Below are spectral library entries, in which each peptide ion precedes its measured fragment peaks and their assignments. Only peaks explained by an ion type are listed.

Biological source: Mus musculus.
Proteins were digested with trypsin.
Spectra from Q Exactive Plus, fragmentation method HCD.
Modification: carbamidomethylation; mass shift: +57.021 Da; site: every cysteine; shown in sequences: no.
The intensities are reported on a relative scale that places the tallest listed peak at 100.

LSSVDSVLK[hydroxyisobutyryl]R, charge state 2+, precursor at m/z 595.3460
157.06 3 int(SS-H2O)
158.09 2 y1-NH3
159.11 24 int(SV-CO)
173.13 17 a2
175.07 2 int(SS)
175.12 15 y1
183.11 14 b2-H2O
187.11 7 int(SV)
201.12 12 b2
270.15 27 b3-H2O
288.16 3 b3
372.23 5 y2-NH3
389.25 5 y2
451.78 2 y7²⁺
485.31 2 y3-NH3
502.34 9 y3
601.41 12 y4
688.44 39 y5
785.45 3 y6-H2O
786.44 8 y6-NH3
803.47 100 y6
902.53 18 y7
971.55 2 y8-H2O
972.55 3 y8-H2O isotope
989.56 26 y8
1058.59 4 y9-H2O
1076.60 20 y9
Confidence: 90%

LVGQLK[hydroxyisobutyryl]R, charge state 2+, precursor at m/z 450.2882
101.07 1 imm Q
112.09 2 imm R-NH3
129.10 11 int(VG-CO)
157.10 2 int(VG)
158.09 4 y1-NH3
175.12 22 y1
185.17 57 a2
186.09 8 int(GQ)
213.16 9 b2
270.18 2 b3
285.16 1 int(VGQ)
299.17 3 int(GQL)
300.23 2 int(LK[hydroxyisobutyryl]-CO)
328.22 3 int(LK[hydroxyisobutyryl])
372.23 8 y2-NH3
389.25 4 y2
485.31 4 y3-NH3
502.34 9 y3
513.30 1 int(GQLK[hydroxyisobutyryl])
613.37 2 y4-NH3
630.40 7 y4
670.39 6 y5-NH3
687.42 100 y5
786.49 22 y6
Confidence: 90%

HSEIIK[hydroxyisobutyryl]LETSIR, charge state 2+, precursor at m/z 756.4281
110.07 100 imm H
158.09 2 y1-NH3
175.12 16 y1
197.10 8 a2
207.09 4 b2-H2O
217.08 4 int(SE)
225.10 44 b2
271.18 2 y2-NH3
300.23 3 int(IK[hydroxyisobutyryl]-CO)
328.22 5 int(IK[hydroxyisobutyryl])
330.17 5 int(SEI)
336.13 9 b3-H2O
354.14 20 b3
375.24 3 y3
439.23 7 a4
449.22 4 b4-H2O
457.27 3 int(K[hydroxyisobutyryl]LE)
467.23 16 b4
476.29 12 y4
562.30 3 b5-H2O
580.31 6 b5
605.33 9 y5
718.41 19 y6
747.42 22 p-H2O²⁺
776.43 3 b6-H2O
794.45 5 b6
915.53 2 y7-NH3
932.54 34 y7
1045.63 39 y8
1158.72 29 y9
1269.74 3 y10-H2O
1270.74 3 y10-H2O isotope
1287.76 38 y10
1356.77 6 y11-H2O
1374.79 50 y11
Confidence: 90%